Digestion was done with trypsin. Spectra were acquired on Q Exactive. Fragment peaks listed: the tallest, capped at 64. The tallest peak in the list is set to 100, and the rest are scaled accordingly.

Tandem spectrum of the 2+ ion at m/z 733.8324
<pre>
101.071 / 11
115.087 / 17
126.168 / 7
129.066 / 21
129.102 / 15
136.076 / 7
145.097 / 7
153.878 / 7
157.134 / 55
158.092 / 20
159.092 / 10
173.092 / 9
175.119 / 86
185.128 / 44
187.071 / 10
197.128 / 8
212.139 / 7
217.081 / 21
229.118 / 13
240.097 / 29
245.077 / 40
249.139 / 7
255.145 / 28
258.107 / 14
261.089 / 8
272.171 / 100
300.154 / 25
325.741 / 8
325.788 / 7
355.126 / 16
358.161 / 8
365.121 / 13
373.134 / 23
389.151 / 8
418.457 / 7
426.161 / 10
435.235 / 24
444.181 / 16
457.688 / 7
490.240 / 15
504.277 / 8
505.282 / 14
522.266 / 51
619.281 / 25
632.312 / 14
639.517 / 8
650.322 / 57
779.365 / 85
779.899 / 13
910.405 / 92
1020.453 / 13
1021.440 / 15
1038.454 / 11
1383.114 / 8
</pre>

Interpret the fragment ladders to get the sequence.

The precursor appears at m/z 733.8324 with charge 2+; its neutral mass is 1465.650 Da.

Start at 19.018 (water plus a proton) and follow the y series from the C-terminus:
y1 175.119: +156.101 = R
y2 272.171: +97.052 = P
y3 435.235: +163.064 = Y
y4 522.266: +87.031 = S
y5 650.322: +128.056 = Q
y6 779.365: +129.043 = E
y7 910.405: +131.040 = M
y8 1038.454: +128.049 = Q
Interval from the last y ion to the full peptide (MH+): 428.20 = a gap (residues unknown)

Reading from the N-terminal end, the b series starts at a proton (1.007):
b2 185.128: +184.121 = a gap consistent with A + L/I
b3 300.154: +115.026 = D

Given the precursor mass, the b ion at 300.154 and the y ion at 1038.454 break bonds that are 129.06 apart: E

The steps fix [184.121]DEQMEQSYPR, where a mass stands for residues that they leave open.

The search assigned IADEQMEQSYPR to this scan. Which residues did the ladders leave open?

184.121: IA, 184.121 by calculation
Peptide mass: 1465.651 Da (calculated).

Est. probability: 99%
Fragment matches: 175.119: y1, 272.171: y2, 435.235: y3, 522.266: y4, 650.322: y5, 779.365: y6, 910.405: y7, 1038.454: y8, 185.128: b2, 300.154: b3, 158.092: y1-NH3, 255.145: y2-NH3, 632.312: y5-H2O, 1020.453: y8-H2O, 1021.440: y8-NH3, 157.134: a2, 187.071: int AD, 217.081: int DE-CO, 240.097: int EQ-H2O, 245.077: int DE, 258.107: int EQ, 261.089: int ME, 355.126: int DEQ-H2O, 373.134: int DEQ, 389.151: int EQM, 101.071: immonium Q, 136.076: immonium Y